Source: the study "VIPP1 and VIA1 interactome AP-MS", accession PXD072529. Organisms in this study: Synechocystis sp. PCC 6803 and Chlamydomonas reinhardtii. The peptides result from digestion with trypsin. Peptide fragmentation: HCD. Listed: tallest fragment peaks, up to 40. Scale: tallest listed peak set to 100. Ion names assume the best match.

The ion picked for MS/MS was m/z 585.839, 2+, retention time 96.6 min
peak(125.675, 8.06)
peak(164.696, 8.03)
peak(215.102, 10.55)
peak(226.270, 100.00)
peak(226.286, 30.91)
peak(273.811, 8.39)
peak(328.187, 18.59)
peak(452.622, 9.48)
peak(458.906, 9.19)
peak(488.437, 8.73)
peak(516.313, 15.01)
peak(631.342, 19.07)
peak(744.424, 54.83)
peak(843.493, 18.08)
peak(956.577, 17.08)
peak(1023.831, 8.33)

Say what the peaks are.
y_4 (516.313), y_5 +D (631.342), y_6 +L (744.424), y_7 +V (843.493), y_8 +L (956.577), b_2 +VD (215.102), b_3 +L (328.187)

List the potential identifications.
VDLVLDLVER
P(correct): 99%

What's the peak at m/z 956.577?
m/z 956.577 is y_8: the last 8 residues (LVLDLVER), charge 1+.

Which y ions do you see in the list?
y4, y5, y6, y7 and y8.

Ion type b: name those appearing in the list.
b2 and b3.